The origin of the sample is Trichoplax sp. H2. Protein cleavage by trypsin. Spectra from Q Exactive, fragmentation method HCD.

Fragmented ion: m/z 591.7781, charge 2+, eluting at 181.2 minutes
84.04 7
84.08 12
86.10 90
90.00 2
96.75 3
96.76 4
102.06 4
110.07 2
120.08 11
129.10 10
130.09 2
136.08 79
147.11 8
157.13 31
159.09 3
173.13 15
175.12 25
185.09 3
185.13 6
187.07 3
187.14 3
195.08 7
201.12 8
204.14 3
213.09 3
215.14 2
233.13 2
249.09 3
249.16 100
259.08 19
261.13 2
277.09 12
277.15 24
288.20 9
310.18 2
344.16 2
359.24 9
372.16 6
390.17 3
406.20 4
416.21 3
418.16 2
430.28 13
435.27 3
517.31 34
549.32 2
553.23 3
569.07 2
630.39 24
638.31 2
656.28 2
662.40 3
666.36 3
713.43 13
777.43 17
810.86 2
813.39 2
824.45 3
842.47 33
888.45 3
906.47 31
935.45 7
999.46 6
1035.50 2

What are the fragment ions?
175.12  y1 +R
288.20  y2 +L
435.27  y3 +F
549.32  y4 +N
662.40  y5 +L
777.43  y6 +D
906.47  y7 +E
1035.50  y8 +E
277.09  b2 +M[+15.9949]E
888.45  y7-H2O
213.09  b2-CH4SO
259.08  b2-H2O
249.09  a2
84.04  imm E-H2O
86.10  imm L/I
102.06  imm E
120.08  imm F

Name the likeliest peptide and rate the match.
M[+15.9949]EEDLNFLR - almost certain
Apparently also in the isolation window: YIEM[+15.9949]ISAAIR (2+), giving b2 277.15, y3 359.24, b3 406.20, y4 430.28, y5 517.31, y6 630.39